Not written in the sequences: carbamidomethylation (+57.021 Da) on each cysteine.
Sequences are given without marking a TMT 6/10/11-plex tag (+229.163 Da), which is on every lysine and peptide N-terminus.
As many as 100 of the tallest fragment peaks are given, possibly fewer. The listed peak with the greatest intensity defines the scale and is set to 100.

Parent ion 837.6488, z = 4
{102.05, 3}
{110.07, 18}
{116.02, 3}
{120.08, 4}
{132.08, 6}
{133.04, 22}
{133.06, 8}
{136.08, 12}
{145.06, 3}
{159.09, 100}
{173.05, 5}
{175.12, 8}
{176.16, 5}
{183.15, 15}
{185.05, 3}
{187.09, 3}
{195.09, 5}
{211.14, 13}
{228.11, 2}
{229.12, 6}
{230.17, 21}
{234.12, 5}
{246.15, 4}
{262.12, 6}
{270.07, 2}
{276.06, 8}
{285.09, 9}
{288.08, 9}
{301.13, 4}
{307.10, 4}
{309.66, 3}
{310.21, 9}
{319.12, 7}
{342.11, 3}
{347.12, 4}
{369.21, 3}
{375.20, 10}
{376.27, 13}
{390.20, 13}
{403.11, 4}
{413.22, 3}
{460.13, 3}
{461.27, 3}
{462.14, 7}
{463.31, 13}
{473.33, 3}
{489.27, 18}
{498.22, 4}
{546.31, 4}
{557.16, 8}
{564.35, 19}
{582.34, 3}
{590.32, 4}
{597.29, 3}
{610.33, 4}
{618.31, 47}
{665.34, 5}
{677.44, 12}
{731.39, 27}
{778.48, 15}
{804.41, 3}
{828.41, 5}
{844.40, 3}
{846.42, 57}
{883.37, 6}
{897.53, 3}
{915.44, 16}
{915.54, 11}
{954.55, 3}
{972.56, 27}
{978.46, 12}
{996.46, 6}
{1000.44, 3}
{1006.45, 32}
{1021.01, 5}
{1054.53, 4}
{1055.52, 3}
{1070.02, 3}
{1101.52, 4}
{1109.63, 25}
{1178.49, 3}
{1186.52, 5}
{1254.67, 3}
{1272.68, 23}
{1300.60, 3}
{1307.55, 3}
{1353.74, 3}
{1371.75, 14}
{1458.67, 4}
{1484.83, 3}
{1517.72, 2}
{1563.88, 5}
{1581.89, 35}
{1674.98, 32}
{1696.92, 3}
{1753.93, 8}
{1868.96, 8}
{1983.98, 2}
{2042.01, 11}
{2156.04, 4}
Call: CVELDCWDGDN[+0.9840]GDPIVYHGHTLTSK
Certainty: 0.98
Modified residues: deamidation on N11
Intensity explained: 77%
Bonds covered: 24 of 24
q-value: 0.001
Organism: Nematostella vectensis
Residues the ladder does not order: none
What each peak is:
102.05 → immonium E
110.07 → immonium H
133.04 → immonium C(cam)
136.08 → immonium Y
145.06 → internal DG-CO
159.09 → immonium W
173.05 → internal DG
183.15 → internal PI-CO
195.09 → internal HG
211.14 → internal PI
229.12 → internal VE
230.17 → tag ion
276.06 → internal DC
288.08 → internal DGD
301.13 → internal YH
310.21 → internal PIV
319.12 → internal CW-CO
347.12 → internal CW
376.27 → y1
390.20 → b1
403.11 → internal DGDN[+0.9840]
461.27 → a2
462.14 → internal DCW
463.31 → y2
489.27 → b2
546.31 → y8-H2O^2
564.35 → y3
590.32 → a3
610.33 → internal PIVYH
618.31 → b3
677.44 → y4
731.39 → b4
778.48 → y5
828.41 → b5-H2O
846.42 → b5
897.53 → y6-H2O
915.54 → y6
954.55 → y7-H2O
972.56 → y7
978.46 → a6
1006.45 → b6
1021.01 → y17^2
1109.63 → y8
1254.67 → y9-H2O
1272.68 → y9
1307.55 → b8
1353.74 → y10-H2O
1371.75 → y10
1484.83 → y11
1563.88 → y12-H2O
1581.89 → y12
1696.92 → y13
1753.93 → y14
1868.96 → y15
1983.98 → y16
2156.04 → y18

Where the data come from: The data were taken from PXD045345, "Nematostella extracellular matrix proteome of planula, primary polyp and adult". Species sampled: Nematostella vectensis. Recorded for this sample: material: decellularized mesoglea (extracellular matrix). The enzyme used for digestion was trypsin. The spectra were recorded on Q Exactive.